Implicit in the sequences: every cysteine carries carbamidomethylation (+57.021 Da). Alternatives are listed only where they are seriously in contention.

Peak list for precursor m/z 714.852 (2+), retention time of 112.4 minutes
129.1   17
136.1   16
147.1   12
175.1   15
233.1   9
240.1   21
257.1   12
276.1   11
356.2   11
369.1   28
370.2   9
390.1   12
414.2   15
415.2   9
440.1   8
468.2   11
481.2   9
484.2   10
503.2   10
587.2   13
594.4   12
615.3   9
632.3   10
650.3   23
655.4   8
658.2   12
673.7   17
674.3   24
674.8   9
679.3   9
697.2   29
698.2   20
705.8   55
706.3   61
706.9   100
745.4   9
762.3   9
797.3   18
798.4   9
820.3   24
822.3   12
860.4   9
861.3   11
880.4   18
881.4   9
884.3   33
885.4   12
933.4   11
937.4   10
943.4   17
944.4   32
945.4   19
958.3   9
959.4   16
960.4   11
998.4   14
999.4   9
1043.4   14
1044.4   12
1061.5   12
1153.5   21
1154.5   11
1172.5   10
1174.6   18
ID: QQEVFM(+15.99)FLTNR (almost certain)
Formula: C63H97N17O19S
Calculated monoisotopic mass: 1427.6867 Da
Bonds covered: 8 of 10
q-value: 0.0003
Neutral mass: 1427.689 Da
Fragment assignments:
175.1 → y1
390.1 → y3
503.2 → y4
650.3 → y5
797.3 → y6
944.4 → y7
1043.4 → y8
1172.5 → y9
257.1 → b2
632.3 → b5
240.1 → b2-NH3
369.1 → b3-NH3
468.2 → b4-NH3
615.3 → b5-NH3
762.3 → b6-NH3
706.3 → p-H2O^2
370.2 → b3-NH3 M+1
798.4 → y6 M+1
945.4 → y7 M+1

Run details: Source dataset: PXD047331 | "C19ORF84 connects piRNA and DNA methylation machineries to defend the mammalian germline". Derived from Mus musculus. HA immunoprecipitation, on-bead/in-solution tryptic digestion, StageTip cleanup; 50 cm EASY-Spray C18, 190 min gradient on Ultimate 3000 coupled to Orbitrap Fusion Lumos, HCD with ion trap MS2. Peptides were produced with trypsin as the protease. Precursors were fragmented using HCD; instrument: Orbitrap Fusion Lumos. Fragment m/z values are accurate only to about 0.5.